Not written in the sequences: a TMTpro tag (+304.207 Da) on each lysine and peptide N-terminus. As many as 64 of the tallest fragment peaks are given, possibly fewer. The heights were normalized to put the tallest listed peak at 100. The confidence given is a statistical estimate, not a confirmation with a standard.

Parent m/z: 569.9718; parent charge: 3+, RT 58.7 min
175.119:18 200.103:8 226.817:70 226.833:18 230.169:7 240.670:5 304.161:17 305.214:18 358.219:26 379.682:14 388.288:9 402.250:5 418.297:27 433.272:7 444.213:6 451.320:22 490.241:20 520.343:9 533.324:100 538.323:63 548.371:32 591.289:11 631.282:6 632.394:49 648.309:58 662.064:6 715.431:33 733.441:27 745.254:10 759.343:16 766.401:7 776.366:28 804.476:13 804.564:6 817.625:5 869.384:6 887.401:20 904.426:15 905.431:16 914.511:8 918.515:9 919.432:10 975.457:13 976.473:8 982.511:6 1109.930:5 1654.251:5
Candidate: IDVTAQQGTWER (0.99)
Calculated monoisotopic mass: 1706.8912 Da | Error: +1.4 ppm | Bonds covered: 11 of 11 | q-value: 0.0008 | Neutral mass: 1706.894 Da | Residues whose order the peaks leave open: none
Fragment ions:
- 175.119: y1
- 304.161: y2
- 490.241: y3
- 591.289: y4
- 648.309: y5
- 776.366: y6
- 904.426: y7
- 975.457: y8
- 418.297: b1
- 533.324: b2
- 632.394: b3
- 733.441: b4
- 804.476: b5
- 631.282: y5-NH3
- 759.343: y6-NH3
- 379.682: y6-H2O^2+
- 887.401: y7-NH3
- 715.431: b4-H2O
- 200.103: int AQ
- 305.214: intact tag
- 905.431: y7 isotope

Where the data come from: Protein digestion was performed with trypsin. MS used: Orbitrap Fusion Lumos.